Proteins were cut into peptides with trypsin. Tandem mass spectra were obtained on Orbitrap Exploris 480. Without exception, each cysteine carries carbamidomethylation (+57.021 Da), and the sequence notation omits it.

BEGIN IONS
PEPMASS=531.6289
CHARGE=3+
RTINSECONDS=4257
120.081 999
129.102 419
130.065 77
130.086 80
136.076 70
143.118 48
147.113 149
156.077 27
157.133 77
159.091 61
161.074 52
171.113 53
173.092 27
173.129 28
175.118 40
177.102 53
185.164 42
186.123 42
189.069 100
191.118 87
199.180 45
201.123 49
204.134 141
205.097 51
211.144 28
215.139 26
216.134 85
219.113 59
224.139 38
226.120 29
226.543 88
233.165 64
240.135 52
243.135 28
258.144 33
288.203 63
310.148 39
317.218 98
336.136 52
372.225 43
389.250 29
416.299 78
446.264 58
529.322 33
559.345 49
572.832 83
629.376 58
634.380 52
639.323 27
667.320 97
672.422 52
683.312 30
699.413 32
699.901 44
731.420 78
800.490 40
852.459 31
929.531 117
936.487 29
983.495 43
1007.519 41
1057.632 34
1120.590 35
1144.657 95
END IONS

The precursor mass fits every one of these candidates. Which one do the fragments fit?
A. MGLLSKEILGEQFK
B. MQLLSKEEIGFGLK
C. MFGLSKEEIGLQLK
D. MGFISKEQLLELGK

D, sequence MGFISKEQLLELGK. Counting the matched b and y ions gives 3 for A, 4 for B, 10 for C and 15 for D.

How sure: firm, 99%
Fragment ions: y1 at 147.113 | y2 at 204.134 | y3 at 317.218 | y4 at 446.264 | y5 at 559.345 | y7 at 800.490 | y8 at 929.531 | y9 at 1057.632 | y9²⁺ at 529.322 | y10 at 1144.657 | y10²⁺ at 572.832 | y11²⁺ at 629.376 | y13²⁺ at 731.420 | b2 at 189.069 | b3 at 336.136 | y1-H2O at 129.102 | y1-NH3 at 130.086 | y2-H2O at 186.123 | a2 at 161.074 | int LG-CO at 143.118 | int LG at 171.113 | int IS-CO at 173.129 | int GF-CO at 177.102 | int IS at 201.123 | int GF at 205.097 | int LE-CO at 215.139 | int SK at 216.134 | int KE-H2O at 240.135 | int LE at 243.135 | int KE at 258.144 | immonium F at 120.081